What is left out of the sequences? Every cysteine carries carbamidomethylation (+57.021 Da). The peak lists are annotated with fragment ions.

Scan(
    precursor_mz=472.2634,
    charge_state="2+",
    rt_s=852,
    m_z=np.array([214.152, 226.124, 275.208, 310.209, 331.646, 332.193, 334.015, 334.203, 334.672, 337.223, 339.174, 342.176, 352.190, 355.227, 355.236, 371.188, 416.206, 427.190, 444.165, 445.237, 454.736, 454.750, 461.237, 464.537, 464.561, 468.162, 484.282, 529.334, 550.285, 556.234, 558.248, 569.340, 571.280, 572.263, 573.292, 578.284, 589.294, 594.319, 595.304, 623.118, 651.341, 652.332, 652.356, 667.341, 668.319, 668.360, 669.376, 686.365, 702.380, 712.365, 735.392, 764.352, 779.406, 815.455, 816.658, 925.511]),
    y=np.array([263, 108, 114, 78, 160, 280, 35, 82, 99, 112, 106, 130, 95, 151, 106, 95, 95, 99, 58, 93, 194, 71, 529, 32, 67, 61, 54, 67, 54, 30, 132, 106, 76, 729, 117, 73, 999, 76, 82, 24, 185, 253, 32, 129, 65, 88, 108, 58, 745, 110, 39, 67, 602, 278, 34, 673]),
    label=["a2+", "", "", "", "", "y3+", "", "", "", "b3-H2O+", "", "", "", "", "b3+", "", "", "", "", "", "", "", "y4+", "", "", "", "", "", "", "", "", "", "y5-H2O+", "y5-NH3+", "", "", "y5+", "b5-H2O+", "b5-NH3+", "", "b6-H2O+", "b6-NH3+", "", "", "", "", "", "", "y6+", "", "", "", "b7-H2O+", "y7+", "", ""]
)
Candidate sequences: {"QLLQEGQK": "99%"}
Mods: none; Monoisotopic mass: 942.5134 Da; Precursor error: -1.3 ppm; Intensity explained: 57%; Protein match: Alginate export (SAMN05444388_102158, A0A1M5ILD4)

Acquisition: Sample source (organism): Flavobacterium johnsoniae. The digest was prepared with trypsin. What were the spectra measured on? timsTOF Pro.